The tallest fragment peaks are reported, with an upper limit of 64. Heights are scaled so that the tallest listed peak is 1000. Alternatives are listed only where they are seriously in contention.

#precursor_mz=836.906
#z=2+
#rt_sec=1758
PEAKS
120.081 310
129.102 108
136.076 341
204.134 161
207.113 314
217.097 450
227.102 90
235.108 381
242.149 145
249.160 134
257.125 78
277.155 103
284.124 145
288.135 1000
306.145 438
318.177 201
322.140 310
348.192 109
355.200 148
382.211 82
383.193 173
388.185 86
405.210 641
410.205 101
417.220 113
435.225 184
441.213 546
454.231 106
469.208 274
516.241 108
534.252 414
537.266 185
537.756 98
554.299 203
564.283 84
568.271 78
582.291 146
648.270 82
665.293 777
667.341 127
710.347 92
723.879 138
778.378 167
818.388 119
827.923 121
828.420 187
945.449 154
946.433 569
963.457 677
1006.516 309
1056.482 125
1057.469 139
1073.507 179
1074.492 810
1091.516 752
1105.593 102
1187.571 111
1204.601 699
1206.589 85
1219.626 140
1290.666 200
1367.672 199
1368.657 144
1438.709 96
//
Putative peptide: FSAYLQQGIMESNGK
Probability correct: 0.99
Modifications: none | Share of listed intensity explained: 80% | Backbone bonds with an ion: 11 of 14 | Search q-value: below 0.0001 | Protein match: Glucose-6-phosphate isomerase (pgi, F0REV5) | Residues: 348-362 | Protein's organism: Cellulophaga lytica | Observed mass: 1671.797 Da
Peak labels: imm. F 120.081, y1-H2O 129.102, imm. Y 136.076, y2 204.134, a2 207.113, b2-H2O 217.097, b2 235.108, int. LQ 242.149, int. YL-CO 249.160, int. QQ 257.125, int. YL 277.155, b3-H2O 288.135, b3 306.145, y3 318.177, int. SAY 322.140, int. AYL 348.192, y4-NH3 388.185, y4 405.210, int. SAYL 435.225, a4 441.213, b4 469.208, y5-H2O 516.241, y5 534.252, a5 554.299, b5-H2O 564.283, b5 582.291, y6-NH3 648.270, y6 665.293, b6 710.347, y7 778.378, y9-H2O 945.449, y9-NH3 946.433, y9 963.457, y10-H2O 1073.507, y10-NH3 1074.492, y10 1091.516, y11-NH3 1187.571, y11 1204.601, y12 1367.672, y13 1438.709

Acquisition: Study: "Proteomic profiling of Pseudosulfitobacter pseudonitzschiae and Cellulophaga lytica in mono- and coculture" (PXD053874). Organisms in this study: Cellulophaga lytica and Pseudosulfitobacter pseudonitzschiae. The sample: material: cells from agar colonies; medium: RMAR agar (1.2% agar). The peptides result from digestion with trypsin. Instrument used: Orbitrap Exploris 480. Fragmentation used: HCD.